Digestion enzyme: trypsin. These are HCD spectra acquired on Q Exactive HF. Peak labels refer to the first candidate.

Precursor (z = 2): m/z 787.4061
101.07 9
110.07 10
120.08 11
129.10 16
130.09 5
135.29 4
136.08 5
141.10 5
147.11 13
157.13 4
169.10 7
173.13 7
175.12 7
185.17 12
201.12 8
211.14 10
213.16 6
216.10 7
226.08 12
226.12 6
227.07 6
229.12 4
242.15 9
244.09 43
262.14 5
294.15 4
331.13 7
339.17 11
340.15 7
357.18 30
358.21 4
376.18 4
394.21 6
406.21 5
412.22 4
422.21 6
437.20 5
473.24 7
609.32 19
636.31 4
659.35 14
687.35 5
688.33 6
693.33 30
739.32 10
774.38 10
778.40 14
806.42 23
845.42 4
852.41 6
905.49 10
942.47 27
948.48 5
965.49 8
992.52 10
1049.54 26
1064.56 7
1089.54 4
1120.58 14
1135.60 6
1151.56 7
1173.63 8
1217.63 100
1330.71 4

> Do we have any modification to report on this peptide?
Yes. On the peptide: carbamidomethylation on C12.

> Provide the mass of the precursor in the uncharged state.
First m/z − 1.00728, then × 2: 1572.798 Da.

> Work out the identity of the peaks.
175.12 → y1
636.31 → y5
693.33 → y6
806.42 → y7
905.49 → y8
992.52 → y9
1049.54 → y10
1120.58 → y11
1217.63 → y12
609.32 → y12^2
1330.71 → y13
244.09 → b2
357.18 → b3
358.21 → y3-NH3
226.08 → b2-H2O
227.07 → b2-NH3
339.17 → b3-H2O
340.15 → b3-NH3
437.20 → b4-NH3
101.07 → a1
216.10 → a2
778.40 → precursor-H2O^2
141.10 → int. PA-CO
169.10 → int. PA
173.13 → int. SL-CO
185.17 → int. VI-CO
201.12 → int. SL
211.14 → int. LP
213.16 → int. VI
226.12 → int. PAG
229.12 → int. DL
412.22 → int. PAGSV

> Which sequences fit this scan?
QDLPAGSVIGTC[+57.0215]SLR [confident, 99%]

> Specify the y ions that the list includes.
y1, y5, y6, y7, y8, y9, y10, y11, y12 and y13.